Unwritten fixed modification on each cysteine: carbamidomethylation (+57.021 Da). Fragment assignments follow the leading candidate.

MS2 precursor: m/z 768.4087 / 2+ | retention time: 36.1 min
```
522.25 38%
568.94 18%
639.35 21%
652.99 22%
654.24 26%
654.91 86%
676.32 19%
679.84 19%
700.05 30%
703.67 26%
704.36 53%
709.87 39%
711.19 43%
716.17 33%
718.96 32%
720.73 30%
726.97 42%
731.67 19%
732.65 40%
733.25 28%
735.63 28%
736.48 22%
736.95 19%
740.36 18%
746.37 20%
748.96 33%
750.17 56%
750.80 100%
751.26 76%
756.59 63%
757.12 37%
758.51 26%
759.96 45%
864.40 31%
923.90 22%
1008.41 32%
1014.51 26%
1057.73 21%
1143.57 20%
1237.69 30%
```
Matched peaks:
y4: 522.25
y6 +ID: 750.17
y8 +EE: 1008.41
y9(2+) +K: 568.94
y10 +T: 1237.69
y12(2+) +GL: 704.36
b9: 1014.51
b10 +E: 1143.57
y6-NH3: 733.25
b6-H2O: 639.35
Likeliest peptide: KGLTKEEIDEAFR (99%)
Chemical formula: C67H110N18O23 | Monoisotopic mass: 1534.7991 Da | Error: +2.4 ppm | Explained intensity: 23% | Backbone bonds with an ion: 7 of 12 | Residues whose order the peaks leave open: G2-L3, I8-D9, A11-R13

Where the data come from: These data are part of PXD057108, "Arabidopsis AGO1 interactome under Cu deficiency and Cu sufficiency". In terms of species, the sample is from Arabidopsis thaliana. The sample: strain: Col-0; material: seedlings; time: 12 days growth; extract: Strep-Tactin affinity purification of TST-AGO1 complexes. Peptides were generated by digestion with trypsin. These are CID spectra acquired on Orbitrap Fusion. Fragments were measured at unit resolution, so match them within 0.5 m/z.